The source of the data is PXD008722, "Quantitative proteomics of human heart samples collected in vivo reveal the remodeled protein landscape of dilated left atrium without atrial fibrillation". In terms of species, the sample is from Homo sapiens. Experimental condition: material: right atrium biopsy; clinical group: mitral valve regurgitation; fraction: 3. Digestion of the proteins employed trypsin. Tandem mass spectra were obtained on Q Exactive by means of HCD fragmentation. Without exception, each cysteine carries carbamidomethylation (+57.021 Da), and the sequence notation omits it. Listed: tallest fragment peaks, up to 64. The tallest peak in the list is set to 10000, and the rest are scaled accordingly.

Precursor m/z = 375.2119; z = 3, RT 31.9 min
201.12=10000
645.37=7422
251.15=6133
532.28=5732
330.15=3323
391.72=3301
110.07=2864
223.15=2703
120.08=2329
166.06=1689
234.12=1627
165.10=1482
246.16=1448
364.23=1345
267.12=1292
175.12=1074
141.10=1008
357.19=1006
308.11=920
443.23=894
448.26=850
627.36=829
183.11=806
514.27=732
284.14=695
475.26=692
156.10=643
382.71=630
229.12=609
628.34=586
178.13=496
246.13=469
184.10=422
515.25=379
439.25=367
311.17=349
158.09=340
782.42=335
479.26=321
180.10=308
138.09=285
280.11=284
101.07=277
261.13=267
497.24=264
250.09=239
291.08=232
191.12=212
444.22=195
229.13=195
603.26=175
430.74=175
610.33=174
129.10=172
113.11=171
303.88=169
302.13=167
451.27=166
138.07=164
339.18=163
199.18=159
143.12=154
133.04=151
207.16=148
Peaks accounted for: y1 175.12 | y2 246.16 | y4 475.26 | y5 532.28 | y6 645.37 | y7 782.42 | y7++ 391.72 | y8++ 448.26 | b2 229.12 | b4 479.26 | y1-NH3 158.09 | y2-NH3 229.13 | y3-NH3 357.19 | y5-H2O 514.27 | y5-NH3 515.25 | y6-H2O 627.36 | y6-NH3 628.34 | y7-H2O++ 382.71 | y8-H2O++ 439.25 | a2 201.12 | a4 451.27 | internal-LH-CO 223.15 | internal-LH 251.15 | internal-LLH 364.23 | imm Q 101.07 | imm H 110.07
Peptide candidates:
#1 DLLHIGTQAR (99%)
Explained intensity: 69%; Measured neutral mass: 1122.614 Da; Order not fixed by the main ion series: D1-L2, T7-Q8